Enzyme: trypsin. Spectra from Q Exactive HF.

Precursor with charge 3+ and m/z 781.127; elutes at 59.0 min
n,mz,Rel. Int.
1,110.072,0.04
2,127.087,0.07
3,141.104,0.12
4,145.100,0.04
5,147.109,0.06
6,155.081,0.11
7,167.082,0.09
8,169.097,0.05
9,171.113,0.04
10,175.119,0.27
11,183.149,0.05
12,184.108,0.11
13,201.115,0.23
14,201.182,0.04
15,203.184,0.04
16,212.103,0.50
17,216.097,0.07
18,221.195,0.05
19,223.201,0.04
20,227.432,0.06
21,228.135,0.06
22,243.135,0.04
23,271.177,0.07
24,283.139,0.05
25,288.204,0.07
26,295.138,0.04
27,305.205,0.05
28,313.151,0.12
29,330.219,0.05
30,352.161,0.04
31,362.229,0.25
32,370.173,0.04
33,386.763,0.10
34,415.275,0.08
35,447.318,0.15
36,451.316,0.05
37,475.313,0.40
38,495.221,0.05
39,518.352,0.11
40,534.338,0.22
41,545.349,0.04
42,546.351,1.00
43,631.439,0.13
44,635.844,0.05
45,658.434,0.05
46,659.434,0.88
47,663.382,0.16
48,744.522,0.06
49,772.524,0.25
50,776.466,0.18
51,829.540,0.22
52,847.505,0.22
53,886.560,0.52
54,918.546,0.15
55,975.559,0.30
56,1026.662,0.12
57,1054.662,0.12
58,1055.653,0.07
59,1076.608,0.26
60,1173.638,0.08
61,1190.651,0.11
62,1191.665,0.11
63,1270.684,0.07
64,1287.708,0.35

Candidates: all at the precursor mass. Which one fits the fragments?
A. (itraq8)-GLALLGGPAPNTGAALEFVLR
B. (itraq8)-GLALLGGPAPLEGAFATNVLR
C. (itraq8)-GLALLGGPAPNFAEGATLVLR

Answer A: (itraq8)-GLALLGGPAPNTGAALEFVLR.

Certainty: 0.90
Assignments:
- y1, 175.119
- y2, 288.204
- y4, 534.338
- y5, 663.382
- y6, 776.466
- y7, 847.505
- y8, 918.546
- y9, 975.559
- y10, 1076.608
- y11, 1190.651
- y12, 1287.708
- b1, 362.229
- b2, 475.313
- b3, 546.351
- b4, 659.434
- b5, 772.524
- b6, 829.540
- b7, 886.560
- b9, 1054.662
- y2-NH3, 271.177
- y11-NH3, 1173.638
- y12-NH3, 1270.684
- y12-NH3++, 635.844
- a2, 447.318
- a3, 518.352
- a4, 631.439
- a5, 744.522
- a9, 1026.662
- int. GP-CO, 127.087
- int. PA-CO, 141.104
- int. GP, 155.081
- int. PA, 169.097
- int. LG, 171.113
- int. PN-CO, 184.108
- int. PN, 212.103
- int. NT, 216.097
- int. LGG, 228.135
- int. LE, 243.135
- int. APN, 283.139
- int. PNT-H2O, 295.138
- int. PNT, 313.151
- int. PNTG, 370.173
- y11 13C, 1191.665